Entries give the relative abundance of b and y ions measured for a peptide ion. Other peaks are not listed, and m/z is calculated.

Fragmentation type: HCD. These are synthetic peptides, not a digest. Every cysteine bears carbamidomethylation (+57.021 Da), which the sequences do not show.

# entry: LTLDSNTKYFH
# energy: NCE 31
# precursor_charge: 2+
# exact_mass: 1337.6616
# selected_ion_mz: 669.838
# Mass, norm. int., ion
156.077, 1000, y1
215.139, 340, b2
303.145, 120, y2
448.717, 100, y7++
466.208, 90, y3
506.230, 110, y8++
562.772, 280, y9++
594.303, 100, y4
613.296, 290, y10++
695.351, 50, y5
809.394, 70, y6
896.426, 180, y7
1011.453, 250, y8
1036.531, 50, b9
1124.537, 180, y9
1183.599, 90, b10
1225.585, 40, y10

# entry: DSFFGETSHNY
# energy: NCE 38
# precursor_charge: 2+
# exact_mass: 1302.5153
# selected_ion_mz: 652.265
# Mass, norm. int., ion
182.081, 536, y1
203.066, 526, b2
296.124, 206, y2
350.135, 155, b3
433.183, 1000, y3
520.215, 289, y4
621.263, 371, y5
750.305, 175, y6
807.327, 876, y7
954.395, 402, y8

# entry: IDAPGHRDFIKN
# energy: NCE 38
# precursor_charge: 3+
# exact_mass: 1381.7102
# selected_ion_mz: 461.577
# Mass, norm. int., ion
133.061, 340, y1
229.118, 1000, b2
261.156, 680, y2
300.155, 60, b3
374.240, 30, y3
465.251, 60, y7++
493.762, 80, y8++
505.246, 40, b9++
521.308, 30, y4
542.288, 280, y9++
577.807, 80, y10++
635.320, 80, y11++
636.335, 20, y5
792.436, 40, y6
929.495, 60, y7
986.517, 150, y8
1009.485, 120, b9
1083.569, 110, y9

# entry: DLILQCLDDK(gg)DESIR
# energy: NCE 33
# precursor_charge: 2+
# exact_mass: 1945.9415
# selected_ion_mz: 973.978
# Mass, norm. int., ion
175.119, 160, y1
229.118, 820, b2
342.202, 810, b3
375.235, 140, y3
455.286, 150, b4
504.278, 280, y4
619.305, 180, y5
682.809, 100, y10++
746.838, 60, y11++
803.380, 70, y12++
861.442, 360, y6
976.469, 330, y7
1091.496, 580, y8
1204.580, 470, y9
1364.611, 1000, y10
1492.670, 340, y11
1605.754, 310, y12

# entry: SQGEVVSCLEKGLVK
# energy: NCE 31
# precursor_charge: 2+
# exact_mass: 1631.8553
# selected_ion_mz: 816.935
# Mass, norm. int., ion
147.113, 280, y1
216.098, 740, b2
246.181, 220, y2
273.119, 260, b3
359.265, 40, y3
402.162, 500, b4
416.287, 220, y4
501.230, 320, b5
517.289, 30, y9++
544.382, 220, y5
566.823, 90, y10++
600.299, 130, b6
616.358, 110, y11++
637.806, 50, b12++
673.424, 120, y6
680.879, 100, y12++
687.331, 30, b7
694.348, 20, b13++
709.390, 430, y13++
773.419, 50, y14++
786.508, 110, y7
946.539, 230, y8
1033.571, 1000, y9
1089.488, 40, b10
1132.639, 810, y10
1231.708, 360, y11
1274.604, 60, b12
1360.750, 50, y12
1387.689, 100, b13
1417.772, 400, y13
1486.757, 60, b14

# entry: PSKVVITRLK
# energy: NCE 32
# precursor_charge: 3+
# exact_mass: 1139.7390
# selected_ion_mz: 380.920
# Mass, norm. int., ion
147.113, 90, y1
157.097, 130, b3++
185.092, 70, b2
206.631, 10, b4++
256.166, 120, b5++
260.197, 50, y2
313.187, 190, b3
315.719, 40, y5++
365.253, 20, y6++
412.255, 220, b4
414.787, 10, y7++
416.298, 80, y3
441.282, 20, b8++
478.834, 20, y8++
511.324, 100, b5
517.346, 1000, y4
522.350, 30, y9++
630.430, 820, y5
729.498, 630, y6
828.567, 500, y7

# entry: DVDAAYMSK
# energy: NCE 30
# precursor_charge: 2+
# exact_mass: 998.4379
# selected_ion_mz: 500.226
# Mass, norm. int., ion
147.113, 40, y1
215.103, 290, b2
234.145, 170, y2
330.130, 130, b3
365.185, 190, y3
393.179, 40, y7++
401.167, 30, b4
472.204, 10, b5
528.249, 170, y4
599.286, 200, y5
670.323, 230, y6
785.350, 1000, y7

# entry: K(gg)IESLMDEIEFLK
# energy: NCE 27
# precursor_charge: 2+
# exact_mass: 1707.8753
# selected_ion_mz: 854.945
# Mass, norm. int., ion
147.113, 100, y1
260.197, 90, y2
356.229, 420, b2
407.265, 100, y3
485.272, 340, b3
536.308, 160, y4
572.304, 80, b4
685.388, 150, b5
778.435, 110, y6
893.461, 160, y7
1024.502, 350, y8
1137.586, 160, y9
1224.618, 340, y10
1353.661, 1000, y11
1449.693, 80, b11
1466.745, 100, y12

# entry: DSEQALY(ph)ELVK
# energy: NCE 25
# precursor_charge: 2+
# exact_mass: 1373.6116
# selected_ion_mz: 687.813
# Mass, norm. int., ion
147.113, 200, y1
203.066, 80, b2
246.181, 110, y2
332.109, 110, b3
359.265, 30, y3
422.714, 40, y6++
460.167, 140, b4
488.308, 90, y4
522.262, 120, y8++
531.205, 280, b5
586.784, 60, y9++
644.289, 70, b6
731.338, 640, y5
844.422, 790, y6
887.318, 30, b7
915.459, 1000, y7
1016.361, 30, b8
1043.517, 100, y8
1172.560, 30, y9

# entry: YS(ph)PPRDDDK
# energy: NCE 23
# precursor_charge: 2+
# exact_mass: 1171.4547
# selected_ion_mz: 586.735
# Mass, norm. int., ion
147.113, 100, y1
262.140, 630, y2
331.069, 420, b2
377.167, 90, y3
421.704, 1000, y7++
505.203, 50, y8++
745.348, 30, y6
796.303, 50, b6
842.400, 460, y7
911.329, 290, b7
1026.356, 70, b8

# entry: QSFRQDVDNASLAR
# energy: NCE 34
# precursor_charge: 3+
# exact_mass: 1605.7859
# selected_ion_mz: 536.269
# Mass, norm. int., ion
175.119, 370, y1
180.124, 10, y3++
216.098, 50, b2
223.640, 10, y4++
246.156, 240, y2
324.167, 20, b5++
359.240, 380, y3
381.680, 50, b6++
431.214, 10, b7++
446.272, 1000, y4
488.728, 20, b8++
517.309, 490, y5
519.267, 80, b4
545.749, 10, b9++
622.821, 50, y11++
631.352, 490, y6
647.326, 20, b5
696.355, 230, y12++
739.871, 250, y13++
746.379, 440, y7
762.353, 160, b6
845.448, 80, y8
861.421, 30, b7
976.448, 70, b8
1088.533, 10, y10
1090.491, 10, b9

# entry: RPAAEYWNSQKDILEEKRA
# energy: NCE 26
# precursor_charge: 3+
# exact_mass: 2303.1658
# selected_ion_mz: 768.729
# Mass, norm. int., ion
374.251, 571, y3
494.735, 143, b8++
538.251, 143, b9++
551.317, 143, y9++
632.336, 286, y5
658.862, 286, y11++
688.341, 571, b6
723.842, 1000, b12++
780.384, 286, b13++
858.504, 428, y7
874.421, 286, b7
901.447, 143, b15++
973.531, 714, y8
988.464, 286, b8
1074.540, 286, y18++
1075.496, 143, b9
1101.626, 286, y9
1203.554, 286, b10

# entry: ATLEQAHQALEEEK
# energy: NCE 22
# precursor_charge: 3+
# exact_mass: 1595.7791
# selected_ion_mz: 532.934
# Mass, norm. int., ion
173.092, 180, b2
276.155, 20, y2
415.219, 10, b4
492.243, 20, y8++
527.762, 50, y9++
532.280, 90, b10++
534.241, 10, y4
591.791, 100, y10++
656.312, 370, y11++
712.854, 1000, y12++
718.362, 10, y6
763.378, 120, y13++